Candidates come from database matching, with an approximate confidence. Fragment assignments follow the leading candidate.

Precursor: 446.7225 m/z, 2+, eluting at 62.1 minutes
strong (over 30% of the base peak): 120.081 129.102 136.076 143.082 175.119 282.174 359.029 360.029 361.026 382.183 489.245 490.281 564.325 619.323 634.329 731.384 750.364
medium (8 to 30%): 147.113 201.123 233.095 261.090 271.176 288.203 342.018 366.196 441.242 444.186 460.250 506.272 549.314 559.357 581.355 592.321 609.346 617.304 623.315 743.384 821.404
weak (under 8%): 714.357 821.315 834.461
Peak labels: y1 175.119, y2 288.203, y4 490.281, y5 619.323, y6 750.364, y7 821.404, b2 143.082, y2-NH3 271.176
Candidate: AAMEMALR, probability 99%
Formula: C36H65N11O11S2; Theoretical neutral mass: 891.4306 Da; Mass error: -0.2 ppm; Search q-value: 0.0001; Measured neutral mass: 891.430 Da

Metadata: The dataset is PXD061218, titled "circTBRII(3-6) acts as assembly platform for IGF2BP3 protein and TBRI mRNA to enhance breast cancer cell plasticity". Organism: Homo sapiens. Proteins were digested with trypsin. Instrument used: Orbitrap Exploris 480. Fragmentation used: HCD.